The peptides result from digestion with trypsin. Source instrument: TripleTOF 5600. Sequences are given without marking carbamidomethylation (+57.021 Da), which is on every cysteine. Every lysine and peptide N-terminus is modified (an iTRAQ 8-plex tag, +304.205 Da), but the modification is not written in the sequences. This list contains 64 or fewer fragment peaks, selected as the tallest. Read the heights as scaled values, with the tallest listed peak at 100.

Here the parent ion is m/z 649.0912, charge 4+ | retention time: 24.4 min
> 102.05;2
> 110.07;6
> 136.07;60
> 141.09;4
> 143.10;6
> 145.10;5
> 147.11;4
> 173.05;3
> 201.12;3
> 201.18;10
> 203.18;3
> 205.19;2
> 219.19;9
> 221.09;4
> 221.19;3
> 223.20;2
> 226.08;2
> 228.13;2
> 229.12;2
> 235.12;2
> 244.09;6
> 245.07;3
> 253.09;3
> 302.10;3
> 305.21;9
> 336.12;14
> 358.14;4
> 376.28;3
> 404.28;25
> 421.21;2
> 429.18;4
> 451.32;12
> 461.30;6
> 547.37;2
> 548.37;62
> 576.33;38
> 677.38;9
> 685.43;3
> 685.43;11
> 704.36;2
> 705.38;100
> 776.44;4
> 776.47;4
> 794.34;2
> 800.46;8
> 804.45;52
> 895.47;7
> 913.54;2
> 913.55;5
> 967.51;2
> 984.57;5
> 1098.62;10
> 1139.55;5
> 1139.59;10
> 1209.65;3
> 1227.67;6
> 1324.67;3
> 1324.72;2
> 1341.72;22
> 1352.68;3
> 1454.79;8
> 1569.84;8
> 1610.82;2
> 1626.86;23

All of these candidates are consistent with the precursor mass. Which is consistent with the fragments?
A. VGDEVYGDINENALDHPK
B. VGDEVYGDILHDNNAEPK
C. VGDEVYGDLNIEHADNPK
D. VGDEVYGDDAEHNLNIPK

Option: A; peptide: VGDEVYGDINENALDHPK.

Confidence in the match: 99%
Peak labels: 228.13: internal IN, 253.09: internal DH, 302.10: internal GDE, 336.12: internal YGD, 358.14: internal NEN, 376.28: a1, 404.28: b1, 429.18: internal NENA, 451.32: y1, 461.30: b2, 548.37: y2, 576.33: b3, 677.38: a4, 685.43: y3, 705.38: b4, 776.44: a5, 800.46: y4, 804.45: b5, 895.47: y13^2, 913.54: y5, 967.51: b6, 984.57: y6, 1098.62: y7, 1139.55: b8, 1209.65: y8-H2O, 1227.67: y8, 1324.67: y9-NH3, 1341.72: y9, 1454.79: y10, 1569.84: y11, 1626.86: y12